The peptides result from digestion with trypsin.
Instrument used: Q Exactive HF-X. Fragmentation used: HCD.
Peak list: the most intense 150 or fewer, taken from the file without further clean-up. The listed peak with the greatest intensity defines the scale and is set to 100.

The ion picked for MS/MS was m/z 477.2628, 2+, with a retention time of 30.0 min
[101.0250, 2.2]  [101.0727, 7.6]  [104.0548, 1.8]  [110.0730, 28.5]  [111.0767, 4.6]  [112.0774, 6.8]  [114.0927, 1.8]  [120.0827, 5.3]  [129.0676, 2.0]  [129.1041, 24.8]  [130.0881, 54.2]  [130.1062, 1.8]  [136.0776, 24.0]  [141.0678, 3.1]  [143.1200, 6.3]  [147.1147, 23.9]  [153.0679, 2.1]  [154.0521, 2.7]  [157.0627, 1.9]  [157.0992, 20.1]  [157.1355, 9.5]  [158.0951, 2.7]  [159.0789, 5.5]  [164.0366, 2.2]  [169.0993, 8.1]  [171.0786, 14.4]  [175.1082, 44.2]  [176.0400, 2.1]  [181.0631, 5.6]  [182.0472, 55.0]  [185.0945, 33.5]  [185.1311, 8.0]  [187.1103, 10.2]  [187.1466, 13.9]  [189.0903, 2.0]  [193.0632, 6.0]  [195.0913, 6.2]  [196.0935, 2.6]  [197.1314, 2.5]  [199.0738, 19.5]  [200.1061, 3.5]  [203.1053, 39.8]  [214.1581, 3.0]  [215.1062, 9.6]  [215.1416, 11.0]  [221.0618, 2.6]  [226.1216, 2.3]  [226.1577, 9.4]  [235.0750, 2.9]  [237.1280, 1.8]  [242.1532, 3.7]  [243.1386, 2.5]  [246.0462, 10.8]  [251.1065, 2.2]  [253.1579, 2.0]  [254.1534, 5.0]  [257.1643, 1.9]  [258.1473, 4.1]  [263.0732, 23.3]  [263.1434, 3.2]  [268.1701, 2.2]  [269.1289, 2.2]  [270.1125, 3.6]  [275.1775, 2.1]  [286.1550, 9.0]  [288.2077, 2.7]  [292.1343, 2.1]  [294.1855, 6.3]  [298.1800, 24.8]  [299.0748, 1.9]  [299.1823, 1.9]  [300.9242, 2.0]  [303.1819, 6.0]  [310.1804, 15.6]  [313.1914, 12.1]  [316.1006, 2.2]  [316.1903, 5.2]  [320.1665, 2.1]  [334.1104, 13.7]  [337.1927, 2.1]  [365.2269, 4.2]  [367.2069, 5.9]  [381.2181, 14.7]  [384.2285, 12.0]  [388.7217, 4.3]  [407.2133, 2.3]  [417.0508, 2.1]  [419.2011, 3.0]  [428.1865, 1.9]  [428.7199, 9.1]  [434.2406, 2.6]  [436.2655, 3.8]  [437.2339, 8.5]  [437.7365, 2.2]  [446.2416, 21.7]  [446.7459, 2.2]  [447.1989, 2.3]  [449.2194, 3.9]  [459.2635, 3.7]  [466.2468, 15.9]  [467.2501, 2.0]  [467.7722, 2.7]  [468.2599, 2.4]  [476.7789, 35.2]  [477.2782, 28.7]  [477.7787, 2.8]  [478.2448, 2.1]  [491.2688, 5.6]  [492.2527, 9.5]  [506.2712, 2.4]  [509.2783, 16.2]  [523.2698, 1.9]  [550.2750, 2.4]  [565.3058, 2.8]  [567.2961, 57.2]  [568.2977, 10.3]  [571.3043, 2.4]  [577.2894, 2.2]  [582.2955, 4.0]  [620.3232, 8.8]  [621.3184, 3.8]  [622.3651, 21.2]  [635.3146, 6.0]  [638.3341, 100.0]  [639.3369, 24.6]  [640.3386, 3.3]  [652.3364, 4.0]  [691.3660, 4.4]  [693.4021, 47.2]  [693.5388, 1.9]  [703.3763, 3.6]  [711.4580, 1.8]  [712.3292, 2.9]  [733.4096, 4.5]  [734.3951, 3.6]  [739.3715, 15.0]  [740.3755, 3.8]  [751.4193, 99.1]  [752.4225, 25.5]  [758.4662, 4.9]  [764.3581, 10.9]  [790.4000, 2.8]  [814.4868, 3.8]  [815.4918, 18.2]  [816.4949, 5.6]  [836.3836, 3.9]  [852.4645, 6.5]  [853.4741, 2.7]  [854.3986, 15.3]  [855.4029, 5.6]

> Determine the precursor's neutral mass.
952.511 Da, which is the difference m/z − 1.00728 multiplied by 2.

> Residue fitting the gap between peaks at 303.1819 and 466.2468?
Here the gap is 163.0649, a match for tyrosine (Y) with its residue mass of 163.0633.

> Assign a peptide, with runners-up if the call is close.
TTLATYQR [0.99]

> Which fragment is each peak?
y2 at 303.1819; y3 at 466.2468; y4 at 567.2961; y5 at 638.3341; y6 at 751.4193; y7 at 852.4645; b2 at 203.1053; b3 at 316.1903; y1-NH3 at 158.0951; y2-NH3 at 286.1550; y3-NH3 at 449.2194; y5-H2O at 620.3232; y6-H2O at 733.4096; y6-NH3 at 734.3951; y6-H2O^2+ at 367.2069; b2-H2O at 185.0945; b3-H2O at 298.1800; a2 at 175.1082; p-H2O^2+ at 468.2599; imm. Q at 101.0727; imm. Y at 136.0776; b3-H2O iso1 at 299.1823; y3 iso1 at 467.2501; y4 iso1 at 568.2977; y5 iso1 at 639.3369; y5 iso2 at 640.3386; y6 iso1 at 752.4225; y7 iso1 at 853.4741
Apparently also in the isolation window: DM[Oxidation]AIQAYK [z=2] - y1 at 147.1147; b2 at 263.0732; y2 at 310.1804; b3 at 334.1104; y3 at 381.2181; b4 at 447.1989; y4 at 509.2783; y5 at 622.3651; y6 at 693.4021